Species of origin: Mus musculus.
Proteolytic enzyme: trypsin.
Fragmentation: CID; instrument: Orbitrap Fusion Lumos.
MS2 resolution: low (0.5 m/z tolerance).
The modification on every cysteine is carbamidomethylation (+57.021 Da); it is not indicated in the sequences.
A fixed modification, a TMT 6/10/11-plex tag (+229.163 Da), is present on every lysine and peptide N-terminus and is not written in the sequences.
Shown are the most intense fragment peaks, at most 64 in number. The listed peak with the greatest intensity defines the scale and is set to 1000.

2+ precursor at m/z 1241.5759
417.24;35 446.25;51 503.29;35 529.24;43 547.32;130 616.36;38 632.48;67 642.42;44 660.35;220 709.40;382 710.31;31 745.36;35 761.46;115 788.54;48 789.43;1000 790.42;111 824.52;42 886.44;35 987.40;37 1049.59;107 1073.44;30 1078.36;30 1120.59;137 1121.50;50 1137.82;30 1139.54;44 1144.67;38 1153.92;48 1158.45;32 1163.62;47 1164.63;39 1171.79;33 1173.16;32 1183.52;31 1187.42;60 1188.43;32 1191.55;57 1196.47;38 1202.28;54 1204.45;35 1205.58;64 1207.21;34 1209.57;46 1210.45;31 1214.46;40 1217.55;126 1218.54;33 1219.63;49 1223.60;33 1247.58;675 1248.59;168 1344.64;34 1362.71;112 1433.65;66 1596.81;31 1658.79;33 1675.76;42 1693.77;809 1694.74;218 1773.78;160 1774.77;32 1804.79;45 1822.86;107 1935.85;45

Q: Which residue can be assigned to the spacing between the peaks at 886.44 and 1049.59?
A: A residue mass of 163.06, that of tyrosine (Y), matches the observed gap of 163.15.

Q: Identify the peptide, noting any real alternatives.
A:
1. DTTLEPYADPYYDYEIER (0.99)

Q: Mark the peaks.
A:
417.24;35[y3] 446.25;51[b2] 503.29;35[?] 529.24;43[?] 547.32;130[b3] 616.36;38[?] 632.48;67[a4] 642.42;44[b4-H2O] 660.35;220[b4] 709.40;382[y5] 710.31;31[y5 isotope] 745.36;35[?] 761.46;115[a5] 788.54;48[?] 789.43;1000[b5] 790.42;111[b5 isotope] 824.52;42[y6] 886.44;35[b6] 987.40;37[y7] 1049.59;107[b7] 1073.44;30[?] 1078.36;30[?] 1120.59;137[b8] 1121.50;50[b8 isotope] 1137.82;30[?] 1139.54;44[?] 1144.67;38[?] 1153.92;48[?] 1158.45;32[?] 1163.62;47[?] 1164.63;39[?] 1171.79;33[?] 1173.16;32[?] 1183.52;31[?] 1187.42;60[?] 1188.43;32[?] 1191.55;57[?] 1196.47;38[?] 1202.28;54[?] 1204.45;35[?] 1205.58;64[?] 1207.21;34[?] 1209.57;46[?] 1210.45;31[?] 1214.46;40[?] 1217.55;126[b9-H2O] 1218.54;33[b9-H2O isotope] 1219.63;49[?] 1223.60;33[?] 1247.58;675[y9] 1248.59;168[y9 isotope] 1344.64;34[y10-H2O] 1362.71;112[y10] 1433.65;66[y11] 1596.81;31[y12] 1658.79;33[b12] 1675.76;42[y13-H2O] 1693.77;809[y13] 1694.74;218[y13 isotope] 1773.78;160[b13] 1774.77;32[b13 isotope] 1804.79;45[y14-H2O] 1822.86;107[y14] 1935.85;45[y15]

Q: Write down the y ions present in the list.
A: y3, y5, y6, y7, y9, y10, y11, y12, y13, y14 and y15.

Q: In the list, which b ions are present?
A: b2, b3, b4, b5, b6, b7, b8, b12 and b13.

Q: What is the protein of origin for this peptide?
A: Zinc finger CCCH domain-containing protein 18 (Zc3h18, Q0P678), residues 357 to 374.